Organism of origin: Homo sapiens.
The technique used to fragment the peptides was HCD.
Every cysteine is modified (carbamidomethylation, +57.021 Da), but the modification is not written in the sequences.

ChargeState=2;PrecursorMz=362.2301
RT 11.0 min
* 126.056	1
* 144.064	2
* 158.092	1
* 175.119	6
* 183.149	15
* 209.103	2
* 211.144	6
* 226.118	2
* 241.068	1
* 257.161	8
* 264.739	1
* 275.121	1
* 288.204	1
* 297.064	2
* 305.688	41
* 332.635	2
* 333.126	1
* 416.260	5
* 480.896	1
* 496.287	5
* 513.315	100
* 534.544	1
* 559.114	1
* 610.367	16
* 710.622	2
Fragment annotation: 175.119 [y1] | 288.204 [y2] | 416.260 [y3] | 513.315 [y4] | 257.161 [y4(2+)] | 610.367 [y5] | 305.688 [y5(2+)] | 211.144 [b2] | 158.092 [y1-NH3] | 496.287 [y4-NH3] | 183.149 [a2] | 226.118 [internal PQ]
Suggested sequence: LPPQLR (0.50); alternatively IPPQLR (0.50)
These differ only by I and L, which have the same mass.
Measured neutral mass: 722.446 Da